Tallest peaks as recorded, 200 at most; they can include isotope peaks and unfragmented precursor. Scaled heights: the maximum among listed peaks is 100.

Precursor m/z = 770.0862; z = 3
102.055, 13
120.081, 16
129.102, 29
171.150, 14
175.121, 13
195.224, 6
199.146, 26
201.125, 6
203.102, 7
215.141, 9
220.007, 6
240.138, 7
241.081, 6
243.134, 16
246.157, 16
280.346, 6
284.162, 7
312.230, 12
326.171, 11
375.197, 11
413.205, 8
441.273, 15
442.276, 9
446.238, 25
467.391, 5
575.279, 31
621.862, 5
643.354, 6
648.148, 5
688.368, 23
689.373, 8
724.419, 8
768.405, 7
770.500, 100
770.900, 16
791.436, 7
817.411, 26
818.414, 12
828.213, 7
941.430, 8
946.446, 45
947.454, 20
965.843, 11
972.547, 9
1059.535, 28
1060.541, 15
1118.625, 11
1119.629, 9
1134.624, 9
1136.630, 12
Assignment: VVLEPVSPLDSLLEELEAEAR, probability 99%
Monoisotopic mass: 2307.2210 Da
Error: +6.8 ppm
Bonds covered: 14 of 20
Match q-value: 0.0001
Peak annotations: 102.055: immonium E | 171.150: a2 | 175.121: y1 | 199.146: b2 | 201.125: int. SL | 215.141: int. LE-CO | 243.134: int. LE | 246.157: y2 | 284.162: int. PVS | 312.230: b3 | 326.171: int. EPV | 375.197: y3 | 413.205: int. EPVS | 441.273: b4 | 442.276: b4 13C | 446.238: y4 | 575.279: y5 | 688.368: y6 | 689.373: y6 13C | 724.419: b7 | 817.411: y7 | 818.414: y7 13C | 946.446: y8 | 947.454: y8 13C | 1059.535: y9 | 1060.541: y9 13C | 1118.625: b11-H2O | 1119.629: b11-H2O 13C | 1136.630: b11

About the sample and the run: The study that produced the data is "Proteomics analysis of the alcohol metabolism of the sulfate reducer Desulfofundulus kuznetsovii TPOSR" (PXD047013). The sample derives from Desulfofundulus sp. TPOSR. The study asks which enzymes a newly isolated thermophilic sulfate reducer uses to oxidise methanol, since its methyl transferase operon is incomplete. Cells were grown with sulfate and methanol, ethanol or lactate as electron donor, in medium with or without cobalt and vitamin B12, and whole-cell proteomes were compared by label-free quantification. Experimental condition: strain: TPOSR (DSM 110707); genome: GCF_011393055.1; material: cells; treatment: lactate (20 mM) as electron donor; time: mid-exponential phase. Digested with trypsin. Instrument: Orbitrap Exploris 480 (fragmentation by HCD).